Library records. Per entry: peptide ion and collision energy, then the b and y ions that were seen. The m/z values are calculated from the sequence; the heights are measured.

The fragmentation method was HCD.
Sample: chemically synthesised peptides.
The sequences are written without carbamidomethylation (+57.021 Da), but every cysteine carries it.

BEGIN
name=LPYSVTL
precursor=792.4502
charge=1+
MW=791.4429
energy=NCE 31
m/z | RelativeIntensity (%) | Ion
211.144 | 98 | b2+
233.150 | 30 | y2+
374.207 | 68 | b3+
461.239 | 100 | b4+
560.308 | 38 | b5+
661.356 | 38 | b6+
679.366 | 65 | y6+
END

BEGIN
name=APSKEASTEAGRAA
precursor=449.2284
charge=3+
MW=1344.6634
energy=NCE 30
m/z | RelativeIntensity (%) | Ion
161.092 | 6 | y2+
169.097 | 9 | b2+
223.130 | 5 | y5++
256.129 | 2 | b3+
257.137 | 4 | b5++
292.656 | 1 | b6++
338.175 | 3 | y7++
374.215 | 51 | y4+
445.252 | 100 | y5+
451.217 | 4 | b9++
513.267 | 8 | b5+
545.778 | 6 | y11++
574.294 | 47 | y6+
584.304 | 7 | b6+
589.294 | 26 | y12++
593.297 | 2 | b12++
628.815 | 6 | b13++
637.820 | 14 | y13++
671.336 | 8 | b7+
675.342 | 17 | y7+
762.374 | 9 | y8+
772.384 | 6 | b8+
833.411 | 9 | y9+
901.426 | 3 | b9+
962.454 | 9 | y10+
END

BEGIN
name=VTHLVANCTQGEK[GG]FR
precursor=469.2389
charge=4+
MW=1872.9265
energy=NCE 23
m/z | RelativeIntensity (%) | Ion
175.119 | 14 | y1+
201.123 | 7 | b2+
275.671 | 18 | b5++
311.190 | 5 | b6++
322.187 | 25 | y2+
338.182 | 25 | b3+
347.188 | 6 | y4++
368.211 | 21 | b7++
375.698 | 29 | y5++
380.514 | 20 | y8+++
418.528 | 10 | y9+++
439.728 | 33 | y6++
448.226 | 19 | b8++
451.266 | 38 | b4+
490.251 | 61 | y7++
550.335 | 45 | b5+
564.325 | 36 | y3+
570.267 | 77 | y8++
592.293 | 74 | y14+++
621.372 | 38 | b6+
627.288 | 64 | y9++
662.807 | 41 | y10++
693.368 | 13 | y4+
712.341 | 9 | y11++
735.415 | 30 | b7+
750.389 | 100 | y5+
878.448 | 20 | y6+
979.496 | 15 | y7+
END

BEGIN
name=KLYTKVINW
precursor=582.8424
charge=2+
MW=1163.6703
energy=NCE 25
m/z | RelativeIntensity (%) | Ion
205.097 | 37 | y1+
242.186 | 36 | b2+
319.140 | 75 | y2+
405.250 | 17 | b3+
423.776 | 5 | b7++
432.224 | 12 | y3+
480.797 | 36 | b8++
506.297 | 12 | b4+
531.293 | 5 | y4+
634.392 | 12 | b5+
659.388 | 10 | y5+
733.461 | 22 | b6+
760.435 | 25 | y6+
846.545 | 53 | b7+
923.499 | 100 | y7+
960.588 | 20 | b8+
1036.583 | 56 | y8+
END

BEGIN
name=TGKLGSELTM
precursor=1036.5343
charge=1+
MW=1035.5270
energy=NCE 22
m/z | RelativeIntensity (%) | Ion
287.171 | 10 | b3+
400.255 | 18 | b4+
457.277 | 14 | b5+
544.309 | 14 | b6+
637.286 | 9 | y6+
673.352 | 53 | b7+
750.370 | 23 | y7+
786.436 | 100 | b8+
878.465 | 19 | y8+
887.483 | 88 | b9+
END

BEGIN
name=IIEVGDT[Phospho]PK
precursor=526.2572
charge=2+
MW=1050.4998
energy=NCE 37
m/z | RelativeIntensity (%) | Ion
147.113 | 8 | y1+
227.175 | 49 | b2+
244.166 | 100 | y2+
356.218 | 14 | b3+
425.180 | 7 | y3+
540.207 | 5 | y4+
597.228 | 59 | y5+
696.296 | 54 | y6+
825.339 | 44 | y7+
938.423 | 23 | y8+
END

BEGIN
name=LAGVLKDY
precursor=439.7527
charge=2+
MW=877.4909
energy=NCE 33
m/z | RelativeIntensity (%) | Ion
182.081 | 24 | y1+
185.128 | 70 | b2+
242.150 | 29 | b3+
297.108 | 8 | y2+
319.181 | 2 | y5++
341.218 | 20 | b4+
425.203 | 100 | y3+
538.287 | 53 | y4+
637.356 | 7 | y5+
694.377 | 47 | y6+
697.424 | 2 | b7+
765.414 | 37 | y7+
END